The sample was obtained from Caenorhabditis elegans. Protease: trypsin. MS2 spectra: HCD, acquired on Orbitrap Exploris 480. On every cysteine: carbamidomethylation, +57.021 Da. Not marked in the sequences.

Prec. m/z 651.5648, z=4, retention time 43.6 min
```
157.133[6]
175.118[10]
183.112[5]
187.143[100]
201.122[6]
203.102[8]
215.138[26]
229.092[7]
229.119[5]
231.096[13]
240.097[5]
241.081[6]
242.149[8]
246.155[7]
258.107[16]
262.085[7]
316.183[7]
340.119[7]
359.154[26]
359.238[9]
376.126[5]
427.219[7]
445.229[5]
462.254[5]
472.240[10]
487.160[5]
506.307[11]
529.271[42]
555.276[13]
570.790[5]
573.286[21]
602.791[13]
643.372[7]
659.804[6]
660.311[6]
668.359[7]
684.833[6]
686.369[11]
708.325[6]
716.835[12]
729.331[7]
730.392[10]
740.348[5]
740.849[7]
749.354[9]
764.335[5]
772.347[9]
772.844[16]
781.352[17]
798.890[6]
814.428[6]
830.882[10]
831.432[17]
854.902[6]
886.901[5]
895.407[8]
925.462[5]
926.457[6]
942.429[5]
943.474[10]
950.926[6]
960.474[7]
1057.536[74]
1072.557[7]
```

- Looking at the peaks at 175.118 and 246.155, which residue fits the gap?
  Here the gap is 71.037, a match for alanine (A) with its residue mass of 71.037.

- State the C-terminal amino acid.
  The residue is arginine (R).

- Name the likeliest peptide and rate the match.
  {"TITEQIQEVENNM(+15.99)PETSHFLAR": "near certain, 99%"}

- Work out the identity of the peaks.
  175.12 → y1
187.14 → a2
201.12 → int(EV-CO)
203.10 → int(TE-CO)
215.14 → b2
229.09 → int(NN)
229.12 → int(EV)
231.10 → int(TE)
240.10 → int(EQ-H2O)
242.15 → int(QI)
246.16 → y2
258.11 → int(EQ)
262.09 → int(NM(+15.99))
316.18 → b3
359.15 → int(TEQ)
359.24 → y3
376.13 → int(NNM(+15.99))
427.22 → b4-H2O
445.23 → b4
472.24 → int(ITEQ)
506.31 → y4
529.27 → y9^2+
555.28 → b5-H2O
570.79 → y10-CH4SO^2+
573.29 → b5
602.79 → y10^2+
643.37 → y5
659.80 → y11^2+
660.31 → y11^2+ isotope
668.36 → b6-H2O
684.83 → y12-CH4SO^2+
686.37 → b6
708.33 → y12-NH3^2+
716.84 → y12^2+
730.39 → y6
749.35 → y13-CH4SO^2+
772.35 → y13-H2O^2+
772.84 → y13-NH3^2+
781.35 → y13^2+
798.89 → y14-CH4SO^2+
814.43 → b7
830.88 → y14^2+
831.43 → y7
886.90 → y15-NH3^2+
895.41 → y15^2+
925.46 → b8-H2O
926.46 → b8-H2O isotope
943.47 → b8
950.93 → y16-NH3^2+
960.47 → y8
1057.54 → y9

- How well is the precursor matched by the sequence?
  The error is -1.2 ppm relative to the theoretical m/z of 651.5656.

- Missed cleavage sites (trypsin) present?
  Missed cleavages: none.